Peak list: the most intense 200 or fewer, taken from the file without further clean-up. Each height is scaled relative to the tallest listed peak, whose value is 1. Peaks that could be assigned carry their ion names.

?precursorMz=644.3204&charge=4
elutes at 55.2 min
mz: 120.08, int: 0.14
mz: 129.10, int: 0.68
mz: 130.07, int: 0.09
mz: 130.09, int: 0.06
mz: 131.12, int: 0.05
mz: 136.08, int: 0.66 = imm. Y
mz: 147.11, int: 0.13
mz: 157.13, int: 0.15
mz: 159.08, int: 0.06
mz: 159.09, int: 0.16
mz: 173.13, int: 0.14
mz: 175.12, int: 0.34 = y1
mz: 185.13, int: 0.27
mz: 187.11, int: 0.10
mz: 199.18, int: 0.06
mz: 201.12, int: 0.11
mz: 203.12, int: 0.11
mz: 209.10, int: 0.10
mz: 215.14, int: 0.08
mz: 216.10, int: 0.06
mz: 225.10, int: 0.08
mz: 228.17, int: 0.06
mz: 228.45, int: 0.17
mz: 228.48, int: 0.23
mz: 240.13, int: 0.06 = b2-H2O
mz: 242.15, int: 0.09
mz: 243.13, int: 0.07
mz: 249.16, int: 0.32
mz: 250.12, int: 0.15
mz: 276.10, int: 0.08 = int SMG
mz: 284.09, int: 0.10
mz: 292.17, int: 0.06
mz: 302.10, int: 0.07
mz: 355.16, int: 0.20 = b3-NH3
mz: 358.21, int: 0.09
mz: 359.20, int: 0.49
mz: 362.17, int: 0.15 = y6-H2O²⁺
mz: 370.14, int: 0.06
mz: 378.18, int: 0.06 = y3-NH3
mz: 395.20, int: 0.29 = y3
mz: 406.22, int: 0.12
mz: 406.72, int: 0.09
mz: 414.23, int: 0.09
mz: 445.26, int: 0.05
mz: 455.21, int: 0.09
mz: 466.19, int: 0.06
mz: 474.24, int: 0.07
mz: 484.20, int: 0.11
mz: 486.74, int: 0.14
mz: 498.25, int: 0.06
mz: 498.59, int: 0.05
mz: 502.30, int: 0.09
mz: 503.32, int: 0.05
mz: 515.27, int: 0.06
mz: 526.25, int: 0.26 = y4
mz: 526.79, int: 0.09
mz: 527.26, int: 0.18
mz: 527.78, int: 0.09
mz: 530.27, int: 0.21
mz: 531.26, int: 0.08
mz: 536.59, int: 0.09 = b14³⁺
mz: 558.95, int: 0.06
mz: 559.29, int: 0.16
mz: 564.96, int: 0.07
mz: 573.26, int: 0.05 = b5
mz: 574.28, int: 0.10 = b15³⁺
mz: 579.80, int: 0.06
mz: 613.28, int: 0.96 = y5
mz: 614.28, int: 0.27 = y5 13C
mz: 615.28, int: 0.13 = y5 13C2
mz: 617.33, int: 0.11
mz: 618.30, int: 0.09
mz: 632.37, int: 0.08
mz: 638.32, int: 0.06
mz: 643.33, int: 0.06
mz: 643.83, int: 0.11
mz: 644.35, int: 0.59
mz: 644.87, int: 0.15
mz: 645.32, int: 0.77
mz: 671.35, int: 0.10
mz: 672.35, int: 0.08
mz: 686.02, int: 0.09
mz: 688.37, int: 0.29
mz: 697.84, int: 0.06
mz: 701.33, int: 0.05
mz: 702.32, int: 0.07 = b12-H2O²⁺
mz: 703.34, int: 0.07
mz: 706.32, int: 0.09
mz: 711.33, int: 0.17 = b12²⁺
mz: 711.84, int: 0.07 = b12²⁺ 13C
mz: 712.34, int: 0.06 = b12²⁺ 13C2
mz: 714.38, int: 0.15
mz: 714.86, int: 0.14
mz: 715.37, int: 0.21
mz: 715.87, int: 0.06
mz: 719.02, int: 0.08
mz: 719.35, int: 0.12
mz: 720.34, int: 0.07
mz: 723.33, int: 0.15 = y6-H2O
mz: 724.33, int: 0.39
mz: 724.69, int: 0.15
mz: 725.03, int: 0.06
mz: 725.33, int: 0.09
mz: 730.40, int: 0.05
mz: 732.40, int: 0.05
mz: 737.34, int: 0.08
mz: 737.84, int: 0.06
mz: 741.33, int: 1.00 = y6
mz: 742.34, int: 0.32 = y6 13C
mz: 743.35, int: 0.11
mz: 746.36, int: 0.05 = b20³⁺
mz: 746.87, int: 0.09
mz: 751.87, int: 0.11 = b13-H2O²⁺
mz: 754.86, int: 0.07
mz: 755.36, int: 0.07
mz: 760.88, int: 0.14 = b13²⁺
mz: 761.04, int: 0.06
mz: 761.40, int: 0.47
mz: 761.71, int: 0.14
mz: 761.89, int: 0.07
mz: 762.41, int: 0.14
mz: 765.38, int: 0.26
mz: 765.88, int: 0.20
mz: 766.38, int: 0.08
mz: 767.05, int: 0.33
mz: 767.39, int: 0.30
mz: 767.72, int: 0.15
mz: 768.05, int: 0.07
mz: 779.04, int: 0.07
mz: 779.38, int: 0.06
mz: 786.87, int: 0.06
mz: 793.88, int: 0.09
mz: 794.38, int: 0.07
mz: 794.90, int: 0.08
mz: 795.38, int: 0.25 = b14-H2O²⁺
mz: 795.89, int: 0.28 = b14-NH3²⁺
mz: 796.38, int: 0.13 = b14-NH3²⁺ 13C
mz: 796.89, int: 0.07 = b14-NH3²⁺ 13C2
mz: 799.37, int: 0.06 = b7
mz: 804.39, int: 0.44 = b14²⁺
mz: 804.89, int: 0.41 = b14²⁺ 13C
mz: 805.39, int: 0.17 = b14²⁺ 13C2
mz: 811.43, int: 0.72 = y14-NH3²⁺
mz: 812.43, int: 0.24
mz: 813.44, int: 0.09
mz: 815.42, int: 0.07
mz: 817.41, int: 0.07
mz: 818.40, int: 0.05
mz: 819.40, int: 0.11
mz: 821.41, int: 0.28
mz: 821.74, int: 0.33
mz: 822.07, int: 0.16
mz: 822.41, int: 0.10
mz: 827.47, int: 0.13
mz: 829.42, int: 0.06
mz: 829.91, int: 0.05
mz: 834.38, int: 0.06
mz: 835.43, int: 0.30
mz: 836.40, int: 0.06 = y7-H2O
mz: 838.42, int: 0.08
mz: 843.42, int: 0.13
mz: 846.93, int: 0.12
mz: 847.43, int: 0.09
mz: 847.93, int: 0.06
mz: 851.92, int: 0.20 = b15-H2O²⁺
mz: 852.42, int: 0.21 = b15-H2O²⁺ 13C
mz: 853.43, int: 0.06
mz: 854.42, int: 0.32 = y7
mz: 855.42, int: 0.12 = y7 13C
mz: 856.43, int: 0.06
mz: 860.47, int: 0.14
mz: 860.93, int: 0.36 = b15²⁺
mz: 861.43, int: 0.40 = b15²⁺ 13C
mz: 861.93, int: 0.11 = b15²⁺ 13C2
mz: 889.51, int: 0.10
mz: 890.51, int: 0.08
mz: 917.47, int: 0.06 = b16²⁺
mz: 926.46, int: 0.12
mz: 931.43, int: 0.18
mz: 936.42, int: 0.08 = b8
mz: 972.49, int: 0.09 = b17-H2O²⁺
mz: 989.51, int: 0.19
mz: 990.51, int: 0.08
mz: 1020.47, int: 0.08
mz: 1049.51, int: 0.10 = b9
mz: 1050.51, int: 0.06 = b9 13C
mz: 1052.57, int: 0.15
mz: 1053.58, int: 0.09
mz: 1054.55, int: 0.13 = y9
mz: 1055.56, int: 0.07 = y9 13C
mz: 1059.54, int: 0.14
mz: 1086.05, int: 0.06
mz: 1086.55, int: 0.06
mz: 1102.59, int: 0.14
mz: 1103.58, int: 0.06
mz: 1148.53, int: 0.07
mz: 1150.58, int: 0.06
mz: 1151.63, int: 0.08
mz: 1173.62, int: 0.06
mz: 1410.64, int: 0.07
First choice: KENNSPEHLKDEVSIIQSMGYR
Confidence: confident
Modifications: none; Elemental formula: C109H176N32O38S; Precursor mass error: -0.7 ppm; Share of listed intensity explained: 36%; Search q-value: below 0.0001
Further peaks fit a co-eluting peptide: LALEQQQLICK/2 at m/z 643.86, with 147.11 [y1], 185.13 [b2], 250.12 [y2], 860.47 [y7], 989.51 [y8], 1102.59 [y9], 1173.62 [y10]

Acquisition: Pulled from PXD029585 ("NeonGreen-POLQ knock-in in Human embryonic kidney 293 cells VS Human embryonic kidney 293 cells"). Sampled organism(s): Homo sapiens. Conditions of this sample: strain: HEK-293T; material: nuclear extract; extract: mNeonGreen-Trap immunoprecipitation. The proteins underwent trypsin digestion. Fragmentation was carried out by HCD, with Orbitrap Exploris 480 as the instrument.